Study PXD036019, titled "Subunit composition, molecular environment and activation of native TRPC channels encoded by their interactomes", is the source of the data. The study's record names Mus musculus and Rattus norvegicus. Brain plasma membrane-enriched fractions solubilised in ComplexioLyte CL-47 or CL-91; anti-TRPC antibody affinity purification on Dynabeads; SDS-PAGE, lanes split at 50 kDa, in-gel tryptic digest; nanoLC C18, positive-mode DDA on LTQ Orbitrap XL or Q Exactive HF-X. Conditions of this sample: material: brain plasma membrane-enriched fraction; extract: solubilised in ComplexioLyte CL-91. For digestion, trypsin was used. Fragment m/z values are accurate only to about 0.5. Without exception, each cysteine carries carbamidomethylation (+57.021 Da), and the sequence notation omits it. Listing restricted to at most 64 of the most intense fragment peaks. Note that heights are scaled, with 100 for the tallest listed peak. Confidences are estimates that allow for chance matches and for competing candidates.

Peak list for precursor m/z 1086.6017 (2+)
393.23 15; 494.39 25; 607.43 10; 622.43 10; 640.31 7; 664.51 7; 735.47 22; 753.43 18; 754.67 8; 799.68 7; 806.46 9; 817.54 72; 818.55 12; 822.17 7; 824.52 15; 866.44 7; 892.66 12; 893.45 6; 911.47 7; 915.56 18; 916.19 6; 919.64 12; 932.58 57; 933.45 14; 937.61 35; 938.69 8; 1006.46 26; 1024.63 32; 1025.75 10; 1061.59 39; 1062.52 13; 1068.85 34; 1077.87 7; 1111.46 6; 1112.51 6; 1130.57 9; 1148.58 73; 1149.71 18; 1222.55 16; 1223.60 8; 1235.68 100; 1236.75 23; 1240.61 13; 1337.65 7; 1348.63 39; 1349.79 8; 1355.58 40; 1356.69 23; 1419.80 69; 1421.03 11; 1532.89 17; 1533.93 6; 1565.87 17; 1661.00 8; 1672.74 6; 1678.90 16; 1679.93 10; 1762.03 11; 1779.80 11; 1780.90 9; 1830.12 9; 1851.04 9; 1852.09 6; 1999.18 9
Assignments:
393.23 → y3 +AFR
494.39 → y4 +T
607.43 → y5 +L
817.54 → y7 +PI
932.58 → y8 +D
1061.59 → y9 +E
1148.58 → y10 +S
1235.68 → y11 +S
1348.63 → y12 +L
1419.80 → y13 +A
1532.89 → y14 +I
1830.12 → y17 +PSL
640.31 → b7
753.43 → b8 +I
824.52 → b9 +A
937.61 → b10 +L
1024.63 → b11 +S
1240.61 → b13 +SE
1355.58 → b14 +D
1565.87 → b16 +PI
1678.90 → b17 +L
1851.04 → b19 +TA
1130.57 → y10-H2O
622.43 → b7-H2O
735.47 → b8-H2O
806.46 → b9-H2O
919.64 → b10-H2O
1337.65 → b14-H2O
1661.00 → b17-H2O
1762.03 → b18-H2O
915.56 → y8-NH3 or y17^2
818.55 → y7 isotope
933.45 → y8 isotope
938.69 → b10 isotope
1025.75 → b11 isotope
1062.52 → y9 isotope
1149.71 → y10 isotope
1236.75 → y11 isotope
1349.79 → y12 isotope
1356.69 → b14 isotope
1533.93 → y14 isotope
1679.93 → b17 isotope
1852.09 → b19 isotope
Peptide matches:
* ALASPSLIALSSEDPILTAFR, near certain, 99%
Modified residues: none | Calculated mass: 2171.1838 Da | Error: +2.3 ppm | Share of listed intensity explained: 82% | Precursor neutral mass: 2171.189 Da | Order not fixed by the main ion series: A1-S4, P5-L7, P15-I16, F20-R21